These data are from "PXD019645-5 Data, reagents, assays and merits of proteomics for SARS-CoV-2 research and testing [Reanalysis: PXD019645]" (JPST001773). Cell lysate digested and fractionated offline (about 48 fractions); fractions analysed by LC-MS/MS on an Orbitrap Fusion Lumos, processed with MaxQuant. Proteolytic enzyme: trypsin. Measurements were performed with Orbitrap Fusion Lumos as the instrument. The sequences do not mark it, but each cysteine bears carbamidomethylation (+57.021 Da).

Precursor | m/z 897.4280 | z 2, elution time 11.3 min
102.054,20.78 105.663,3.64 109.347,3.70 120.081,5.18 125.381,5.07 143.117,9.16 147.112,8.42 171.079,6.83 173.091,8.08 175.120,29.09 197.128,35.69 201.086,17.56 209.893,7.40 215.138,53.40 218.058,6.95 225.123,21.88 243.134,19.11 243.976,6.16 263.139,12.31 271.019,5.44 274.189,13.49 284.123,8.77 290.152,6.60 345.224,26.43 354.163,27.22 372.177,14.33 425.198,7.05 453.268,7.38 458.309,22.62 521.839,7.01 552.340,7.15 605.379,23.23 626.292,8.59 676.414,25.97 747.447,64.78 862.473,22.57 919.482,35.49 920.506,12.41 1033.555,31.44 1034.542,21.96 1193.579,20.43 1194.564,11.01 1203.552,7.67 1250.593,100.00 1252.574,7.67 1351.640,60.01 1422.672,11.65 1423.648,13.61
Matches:
  EIEATGCNGDAAFLAVR: 99%
Mods: only the fixed ones
Elemental formula: C75H120N22O27S
Monoisotopic mass: 1792.8414 Da
Error: +0.0 ppm
Share of listed intensity explained: 76%
Cleavages seen: 15 of 16
Observed mass: 1792.841 Da
Order not shown by the fragments: E1-I2
Peak labels:
102.054,20.78(a(1)) 105.663,3.64(?) 109.347,3.70(?) 120.081,5.18(imm F) 125.381,5.07(?) 143.117,9.16(?) 147.112,8.42(?) 171.079,6.83(?) 173.091,8.08(internal-AT) 175.120,29.09(y(1)) 197.128,35.69(?) 201.086,17.56(internal-EA) 209.893,7.40(?) 215.138,53.40(a(2)) 218.058,6.95(internal-GC) 225.123,21.88(b(2)-H2O) 243.134,19.11(b(2)) 243.976,6.16(?) 263.139,12.31(?) 271.019,5.44(?) 274.189,13.49(y(2)) 284.123,8.77(?) 290.152,6.60(internal-AAF) 345.224,26.43(y(3)) 354.163,27.22(b(3)-H2O) 372.177,14.33(b(3)) 425.198,7.05(b(4)-H2O) 453.268,7.38(?) 458.309,22.62(y(4)) 521.839,7.01(?) 552.340,7.15(?) 605.379,23.23(y(5)) 626.292,8.59(?) 676.414,25.97(y(6)) 747.447,64.78(y(7)) 862.473,22.57(y(8)) 919.482,35.49(y(9)) 920.506,12.41(?) 1033.555,31.44(y(10)) 1034.542,21.96(?) 1193.579,20.43(y(11)) 1194.564,11.01(?) 1203.552,7.67(?) 1250.593,100.00(y(12)) 1252.574,7.67(?) 1351.640,60.01(y(13)) 1422.672,11.65(y(14)) 1423.648,13.61(?)